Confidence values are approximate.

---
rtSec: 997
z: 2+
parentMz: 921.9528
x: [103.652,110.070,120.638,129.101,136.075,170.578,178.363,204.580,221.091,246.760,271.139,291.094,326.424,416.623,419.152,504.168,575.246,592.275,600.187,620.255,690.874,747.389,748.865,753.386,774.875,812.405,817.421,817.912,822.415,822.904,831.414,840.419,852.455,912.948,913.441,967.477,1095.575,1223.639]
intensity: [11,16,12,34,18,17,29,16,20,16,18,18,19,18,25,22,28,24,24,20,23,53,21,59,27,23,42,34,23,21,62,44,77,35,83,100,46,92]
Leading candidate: YGENGVQKDVSQRSIY
Confidence in the match: high
Molecular formula: C79H123N23O28
Mass error: +0.1 ppm
Matched intensity: 63%
From protein: Semenogelin-1 (SEMG1, P04279)
Protein positions: 360-375
Explained peaks: 136.08 immonium Y; 221.09 b2; 271.14 int. NGV; 504.17 b5-NH3; 747.39 y13(2+); 753.39 y6; 774.88 b14(2+); 822.42 b15-H2O(2+); 822.90 b15-NH3(2+); 831.41 b15(2+); 840.42 y15(2+); 852.46 y7; 912.95 parent-H2O(2+); 913.44 parent-NH3(2+); 967.48 y8; 1095.58 y9; 1223.64 y10

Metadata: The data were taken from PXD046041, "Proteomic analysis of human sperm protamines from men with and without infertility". The sample material stems from Homo sapiens. The sample: material: sperm; extract: acid-extracted protamines, gel bands of protamine 1 and 2. The proteins had been digested by chymotrypsin. The mass spectrometer used for acquisition was Orbitrap Fusion Lumos.